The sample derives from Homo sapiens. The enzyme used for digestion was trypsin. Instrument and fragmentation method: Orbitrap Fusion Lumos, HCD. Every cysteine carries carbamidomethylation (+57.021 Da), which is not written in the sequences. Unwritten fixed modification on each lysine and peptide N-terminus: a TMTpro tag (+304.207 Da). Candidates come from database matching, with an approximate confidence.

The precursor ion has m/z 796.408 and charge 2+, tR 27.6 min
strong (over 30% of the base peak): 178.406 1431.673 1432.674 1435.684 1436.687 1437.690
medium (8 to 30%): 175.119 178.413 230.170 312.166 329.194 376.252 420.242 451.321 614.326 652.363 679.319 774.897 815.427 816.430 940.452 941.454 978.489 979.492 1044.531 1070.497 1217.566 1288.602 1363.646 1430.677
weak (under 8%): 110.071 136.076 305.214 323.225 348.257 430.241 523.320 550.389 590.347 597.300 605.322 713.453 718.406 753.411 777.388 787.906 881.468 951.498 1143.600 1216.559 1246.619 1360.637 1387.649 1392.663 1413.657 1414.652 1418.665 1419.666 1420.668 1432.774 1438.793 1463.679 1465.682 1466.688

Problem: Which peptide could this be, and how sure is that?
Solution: AFEYYPSTPGR, 99%

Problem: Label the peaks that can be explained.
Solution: y1 +R 175.119, y3 +PG 329.194, y4 +T 430.241, y6 +PS 614.326, y7 +Y 777.388, y8 +Y 940.452, y10 +FE 1216.559, b1 +A 376.252, b2 +F 523.320, b3 +E 652.363, b4 +Y 815.427, b5 +Y 978.489, y3-NH3 312.166, y6-NH3 597.300, a1 348.257, immonium Y 136.076, whole tag 305.214

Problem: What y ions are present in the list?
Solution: y1, y3, y4, y6, y7, y8 and y10.